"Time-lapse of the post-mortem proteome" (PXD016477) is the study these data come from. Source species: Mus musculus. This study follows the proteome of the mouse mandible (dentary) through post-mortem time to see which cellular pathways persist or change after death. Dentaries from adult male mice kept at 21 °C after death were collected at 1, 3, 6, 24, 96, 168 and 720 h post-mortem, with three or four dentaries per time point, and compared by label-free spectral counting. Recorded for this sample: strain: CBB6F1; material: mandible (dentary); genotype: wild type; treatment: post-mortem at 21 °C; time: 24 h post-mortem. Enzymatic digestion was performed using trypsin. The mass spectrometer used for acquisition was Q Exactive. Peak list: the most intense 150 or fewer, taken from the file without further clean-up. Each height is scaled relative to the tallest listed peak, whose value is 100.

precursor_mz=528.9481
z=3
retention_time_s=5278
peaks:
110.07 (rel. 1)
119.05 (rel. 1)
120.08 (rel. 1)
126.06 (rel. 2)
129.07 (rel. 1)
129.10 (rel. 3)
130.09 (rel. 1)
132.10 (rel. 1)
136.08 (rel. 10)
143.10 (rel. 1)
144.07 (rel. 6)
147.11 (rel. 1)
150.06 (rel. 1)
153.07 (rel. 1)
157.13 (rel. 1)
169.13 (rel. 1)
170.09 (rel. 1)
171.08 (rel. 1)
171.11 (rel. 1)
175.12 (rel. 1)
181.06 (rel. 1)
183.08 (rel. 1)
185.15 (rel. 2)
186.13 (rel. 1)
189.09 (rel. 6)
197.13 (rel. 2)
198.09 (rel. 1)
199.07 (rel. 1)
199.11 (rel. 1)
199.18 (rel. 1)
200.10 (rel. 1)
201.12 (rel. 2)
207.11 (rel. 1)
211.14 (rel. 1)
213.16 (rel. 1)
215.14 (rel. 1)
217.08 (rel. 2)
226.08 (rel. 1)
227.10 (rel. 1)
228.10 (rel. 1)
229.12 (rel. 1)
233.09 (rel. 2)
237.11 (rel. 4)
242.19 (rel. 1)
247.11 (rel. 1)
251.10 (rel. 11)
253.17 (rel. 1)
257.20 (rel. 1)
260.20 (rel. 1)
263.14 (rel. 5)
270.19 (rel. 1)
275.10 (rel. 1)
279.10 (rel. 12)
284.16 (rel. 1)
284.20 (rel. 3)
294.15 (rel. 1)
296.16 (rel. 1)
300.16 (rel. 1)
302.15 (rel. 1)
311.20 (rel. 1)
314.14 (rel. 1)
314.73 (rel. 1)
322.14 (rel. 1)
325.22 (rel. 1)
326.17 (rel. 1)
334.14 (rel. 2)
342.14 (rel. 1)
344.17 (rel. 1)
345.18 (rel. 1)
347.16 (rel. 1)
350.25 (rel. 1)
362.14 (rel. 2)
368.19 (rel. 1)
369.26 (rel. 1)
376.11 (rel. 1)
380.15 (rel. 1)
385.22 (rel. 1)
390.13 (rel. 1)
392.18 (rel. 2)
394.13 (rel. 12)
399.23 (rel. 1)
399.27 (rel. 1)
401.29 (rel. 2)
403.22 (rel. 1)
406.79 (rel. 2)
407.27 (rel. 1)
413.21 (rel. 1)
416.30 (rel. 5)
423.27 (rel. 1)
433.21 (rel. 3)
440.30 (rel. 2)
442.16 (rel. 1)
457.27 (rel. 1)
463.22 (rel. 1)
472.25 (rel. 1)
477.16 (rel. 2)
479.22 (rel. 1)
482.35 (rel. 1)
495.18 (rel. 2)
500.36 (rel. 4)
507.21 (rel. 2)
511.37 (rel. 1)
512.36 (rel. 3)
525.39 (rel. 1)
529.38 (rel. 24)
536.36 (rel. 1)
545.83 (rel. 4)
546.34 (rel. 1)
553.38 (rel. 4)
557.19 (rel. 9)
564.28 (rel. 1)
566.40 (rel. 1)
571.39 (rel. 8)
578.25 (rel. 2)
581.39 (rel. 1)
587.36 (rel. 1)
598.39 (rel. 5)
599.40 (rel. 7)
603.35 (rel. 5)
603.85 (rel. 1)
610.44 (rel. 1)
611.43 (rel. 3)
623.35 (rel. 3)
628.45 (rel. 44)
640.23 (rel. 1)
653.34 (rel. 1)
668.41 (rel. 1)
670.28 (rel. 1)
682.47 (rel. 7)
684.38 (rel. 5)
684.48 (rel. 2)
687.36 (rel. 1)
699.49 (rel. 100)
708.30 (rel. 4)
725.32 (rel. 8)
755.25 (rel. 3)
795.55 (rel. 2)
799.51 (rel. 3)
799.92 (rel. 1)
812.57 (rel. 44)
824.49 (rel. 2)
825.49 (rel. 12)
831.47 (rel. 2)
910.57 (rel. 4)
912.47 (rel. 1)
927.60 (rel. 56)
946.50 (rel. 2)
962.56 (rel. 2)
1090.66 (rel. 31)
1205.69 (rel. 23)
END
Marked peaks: 147.11 y_1, 260.20 y_2, 416.30 y_3, 628.45 y_5, 314.73 y_5^2, 699.49 y_6, 350.25 y_6^2, 812.57 y_7, 406.79 y_7^2, 927.60 y_8, 1090.66 y_9, 545.83 y_9^2, 1205.69 y_10, 603.35 y_10^2, 217.08 b_2, 380.15 b_3, 495.18 b_4, 129.10 y_1-H2O, 130.09 y_1-NH3, 242.19 y_2-H2O, 399.27 y_3-NH3, 511.37 y_4-H2O, 512.36 y_4-NH3, 611.43 y_5-NH3, 682.47 y_6-NH3, 795.55 y_7-NH3, 910.57 y_8-NH3, 199.07 b_2-H2O, 362.14 b_3-H2O, 477.16 b_4-H2O, 640.23 b_5-H2O, 755.25 b_6-H2O, 189.09 a_2, 171.11 int AV, 201.12 int DI-CO, 213.16 int VL, 229.12 int DI, 251.10 int YD-CO, 270.19 int LR, 279.10 int YD, 284.20 int IAV, 300.16 int DIA, 369.26 int VLR, 392.18 int YDI, 394.13 int DYD, 399.23 int DIAV, 440.30 int AVLR, 442.16 int YDY, 463.22 int YDIA, 482.35 int VLRL, 507.21 int DYDI, 557.19 int YDYD, 136.08 imm. Y, 546.34 y_9^2 13C, 603.85 y_10^2 13C
Call: DTYDYDIAVLRLK
Est. probability: 99%
Other possibilities: none in contention
PTMs: none
Molecular formula: C72H113N17O23
Calculated mass: 1583.8195 Da
Error: +1.9 ppm
Share of listed intensity explained: 72%
Protein: Coagulation factor X (F10, O88947)
Protein positions: 314-326
Species: Mus musculus